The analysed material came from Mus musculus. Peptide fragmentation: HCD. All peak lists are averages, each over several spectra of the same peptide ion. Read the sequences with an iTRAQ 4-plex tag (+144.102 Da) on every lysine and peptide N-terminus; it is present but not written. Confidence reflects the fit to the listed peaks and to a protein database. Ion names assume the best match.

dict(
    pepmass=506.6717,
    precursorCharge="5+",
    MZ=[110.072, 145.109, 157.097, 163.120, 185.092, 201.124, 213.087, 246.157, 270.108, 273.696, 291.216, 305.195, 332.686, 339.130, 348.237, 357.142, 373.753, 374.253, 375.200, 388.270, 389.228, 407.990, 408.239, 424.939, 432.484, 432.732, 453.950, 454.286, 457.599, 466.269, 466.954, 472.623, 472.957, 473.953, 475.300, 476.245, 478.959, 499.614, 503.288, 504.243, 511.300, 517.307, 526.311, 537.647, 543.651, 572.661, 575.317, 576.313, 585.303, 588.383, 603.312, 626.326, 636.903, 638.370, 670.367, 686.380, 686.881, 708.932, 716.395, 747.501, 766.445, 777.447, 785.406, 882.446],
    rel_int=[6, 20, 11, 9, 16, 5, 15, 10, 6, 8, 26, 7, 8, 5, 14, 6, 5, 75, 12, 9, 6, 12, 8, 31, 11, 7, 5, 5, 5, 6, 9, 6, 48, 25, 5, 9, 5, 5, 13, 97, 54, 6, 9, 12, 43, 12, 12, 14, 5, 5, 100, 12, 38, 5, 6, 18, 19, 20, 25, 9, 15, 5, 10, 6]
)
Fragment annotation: 145.109 is cleaved tag | 157.097 is int(SP-28) | 185.092 is int(SP) | 201.124 is int(LS) | 213.087 is int(PD) | 246.157 is b1 | 270.108 is int(PDG) | 273.696 is y2-17^2+ | 291.216 is y1 | 357.142 is int(SPDG) | 374.253 is y4^2+ | 375.200 is b2 | 457.599 is y8^3+ | 476.245 is a3 | 504.243 is b3 | 575.317 is a4 | 576.313 is y12^3+ | 585.303 is b4-18 | 588.383 is y7-98^2+ | 603.312 is b4 | 636.903 is y8-98^2+ | 708.932 is y10-98^2+ | 716.395 is b5 | 747.501 is y4 | 766.445 is y11-98^2+
Proposed peptide: TEEVLSPDGSPSKS(ph)PSKK
Certainty: medium
Competing matches: TEEVLSPDGSPS(ph)KSPSKK, very low
Protein: Gamma-adducin (Add3, Q9QYB5) | Taxon: Mus musculus